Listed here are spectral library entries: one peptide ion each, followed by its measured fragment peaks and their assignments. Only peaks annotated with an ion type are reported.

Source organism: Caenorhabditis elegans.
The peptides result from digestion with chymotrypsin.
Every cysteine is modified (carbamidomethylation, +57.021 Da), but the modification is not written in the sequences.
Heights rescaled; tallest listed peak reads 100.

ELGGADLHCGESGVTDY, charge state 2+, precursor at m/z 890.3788
182.081 64 "y(1)"
215.139 100 "a(2)"
225.124 24 "b(2)-H2O"
243.134 22 "b(2)"
244.093 12 "GAD internal"
297.109 30 "y(2)"
301.114 22 "GGAD internal"
339.167 33 "b(4)-H2O"
398.156 14 "y(3)"
484.162 20 "HCGE internal"
525.233 21 "b(6)-H2O"
775.378 22 "b(8)-H2O"
793.388 17 "b(8)"
935.404 15 "b(9)-H2O"
1010.441 13 "b(10)"
1121.470 27 "b(11)-H2O"
1139.481 22 "b(11)"
1237.519 15 "y(11)"
1265.524 54 "b(13)-H2O"
1283.532 26 "b(13)"
1382.597 18 "b(14)"
Confidence: 0.99

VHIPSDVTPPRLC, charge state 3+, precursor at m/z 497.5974
179.049 1 "y(1)"
209.140 1 "a(2)"
223.156 4 "HI-CO internal"
237.135 37 "b(2)"
251.150 6 "HI internal"
254.161 2 "PR internal"
300.119 7 "PSD internal"
322.224 1 "a(3)"
350.219 50 "b(3)"
367.245 1 "PRL internal"
399.188 5 "PSDV internal"
413.203 5 "IPSD internal"
431.208 2 "y(3)-NH3"
447.273 1 "b(4)"
448.234 3 "y(3)"
464.299 2 "PPRL internal"
516.293 2 "b(5)-H2O"
528.261 3 "y(4)-NH3"
534.304 1 "b(5)"
545.287 41 "y(4)"
625.313 7 "y(5)-NH3"
631.322 2 "b(6)-H2O"
642.339 100 "y(5)"
649.331 23 "b(6)"
720.405 4 "a(7)"
743.388 12 "y(6)"
748.399 11 "b(7)"
824.453 2 "y(7)-H2O"
842.458 1 "y(7)"
1026.510 1 "y(9)-H2O"
1123.559 2 "y(10)-H2O"
Confidence: 0.99

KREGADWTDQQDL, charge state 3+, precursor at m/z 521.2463
132.102 34 "y(1)"
159.092 33 "imm(W)"
229.119 11 "y(2)-H2O"
244.093 23 "DQ internal"
247.129 29 "y(2)"
268.177 4 "b(2)-NH3"
274.119 4 "DW-CO internal"
302.114 5 "DW internal"
345.141 5 "TDQ internal"
542.305 10 "b(5)"
639.322 9 "b(6)-H2O"
657.332 71 "b(6)"
815.413 24 "a(7)"
843.411 33 "b(7)"
916.465 16 "a(8)"
926.448 27 "b(8)-H2O"
944.460 26 "b(8)"
1041.474 18 "b(9)-H2O"
1059.487 100 "b(9)"
1169.536 7 "b(10)-H2O"
1187.546 27 "b(10)"
1298.585 5 "b(11)-NH3"
1413.606 6 "b(12)-NH3"
Confidence: 0.99

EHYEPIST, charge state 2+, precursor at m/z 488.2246
102.055 22 "a(1)"
110.071 40 "imm(H)"
120.066 56 "y(1)"
136.076 25 "imm(Y)"
189.087 62 "y(2)-H2O"
207.098 60 "y(2)"
249.099 62 "b(2)-H2O"
267.109 93 "b(2)"
390.167 30 "YEP internal"
412.162 45 "b(3)-H2O"
430.173 100 "b(3)"
541.205 54 "b(4)-H2O"
559.216 85 "b(4)"
638.258 15 "b(5)-H2O"
656.270 31 "b(5)"
Confidence: 0.99